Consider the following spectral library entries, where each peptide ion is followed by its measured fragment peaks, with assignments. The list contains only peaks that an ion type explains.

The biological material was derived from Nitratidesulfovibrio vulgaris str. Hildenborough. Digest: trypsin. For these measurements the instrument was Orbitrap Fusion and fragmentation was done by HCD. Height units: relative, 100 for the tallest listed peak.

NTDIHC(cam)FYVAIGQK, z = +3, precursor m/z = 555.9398
110.072 42 imm H
120.081 57 imm F
129.103 14 y1-H2O
136.076 71 imm Y
147.113 19 y1
188.104 16 a2
216.100 11 b2
315.167 16 y3-NH3
332.194 81 y3
445.166 11 HC(cam)F internal
445.279 48 y4
516.316 100 y5
611.809 19 y10^2
615.386 78 y6
668.352 12 y11^2
725.869 12 y12^2
778.452 19 y7
888.371 15 b7
1034.409 11 b8-NH3
1051.433 10 b8
1085.550 20 y9
ID confidence: confident, 99%

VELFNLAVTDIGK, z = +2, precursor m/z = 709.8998
201.124 41 a2
204.135 9 y2
229.119 100 b2
317.219 11 y3
342.203 16 b3
375.203 9 LFN internal
432.248 14 y4
533.296 29 y5
632.365 15 y6
703.402 47 y7
816.492 12 y8
930.531 38 y9
1077.594 30 y10
ID confidence: confident, 99%

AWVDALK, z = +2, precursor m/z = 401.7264
129.103 25 y1-H2O
130.087 18 y1-NH3
147.113 57 y1
230.130 65 a2
258.124 20 b2
260.197 18 y2
286.140 90 VDA internal
331.236 24 y3
446.266 22 y4
545.332 100 y5
ID confidence: confident, 99%